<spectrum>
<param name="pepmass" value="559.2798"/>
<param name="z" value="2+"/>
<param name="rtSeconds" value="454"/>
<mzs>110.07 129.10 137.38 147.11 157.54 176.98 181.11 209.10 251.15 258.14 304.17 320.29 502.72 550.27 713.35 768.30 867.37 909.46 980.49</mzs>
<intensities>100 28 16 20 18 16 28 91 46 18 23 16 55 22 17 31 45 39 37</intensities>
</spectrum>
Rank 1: HAIYVEEEK, 99%
Backbone bonds with an ion: 3 of 8; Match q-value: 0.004; Residues the ladder does not order: I3-E8
Peak assignments: 110.07 (immonium H), 129.10 (y1-H2O), 147.11 (y1), 181.11 (a2), 209.10 (b2), 258.14 (y2-H2O), 304.17 (b3-H2O), 909.46 (y7), 980.49 (y8)

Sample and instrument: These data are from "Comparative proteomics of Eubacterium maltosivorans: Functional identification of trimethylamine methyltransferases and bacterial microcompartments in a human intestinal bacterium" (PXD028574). In terms of species, the sample is from Eubacterium maltosivorans. Peptides were generated by digestion with trypsin. How were the spectra acquired? On Orbitrap Exploris 480, using HCD.